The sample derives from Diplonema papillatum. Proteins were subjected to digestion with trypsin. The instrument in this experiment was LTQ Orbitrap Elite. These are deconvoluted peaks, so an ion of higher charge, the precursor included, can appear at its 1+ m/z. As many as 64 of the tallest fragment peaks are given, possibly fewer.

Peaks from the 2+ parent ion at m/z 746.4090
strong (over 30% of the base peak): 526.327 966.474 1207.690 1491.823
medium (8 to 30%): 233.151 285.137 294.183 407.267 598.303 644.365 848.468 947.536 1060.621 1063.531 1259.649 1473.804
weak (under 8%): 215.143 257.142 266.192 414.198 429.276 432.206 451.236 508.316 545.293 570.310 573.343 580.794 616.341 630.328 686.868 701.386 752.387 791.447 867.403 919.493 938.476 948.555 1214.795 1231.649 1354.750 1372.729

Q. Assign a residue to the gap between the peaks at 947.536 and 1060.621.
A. Peak-to-peak difference 113.085; matches leucine or isoleucine (L/I), residue mass 113.084.

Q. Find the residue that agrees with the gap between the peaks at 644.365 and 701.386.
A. Here the gap is 57.021, a match for glycine (G) with its residue mass of 57.021.

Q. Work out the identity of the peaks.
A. 257.142 is a2+, 285.137 is b2+, 414.198 is b3-H2O+, 432.206 is b3+, 451.236 is b8-H2O++, 545.293 is b4+, 573.343 is y5+, 644.365 is b5+, 701.386 is b6+, 791.447 is y7+, 848.468 is b7+, 919.493 is b8+, 947.536 is y9+, 948.555 is y9+ isotope, 1060.621 is y10+, 1207.690 is y11+, 1354.750 is y12+, 1491.823 is p+

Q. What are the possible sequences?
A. HFFLVGFAPLTSR - 0.99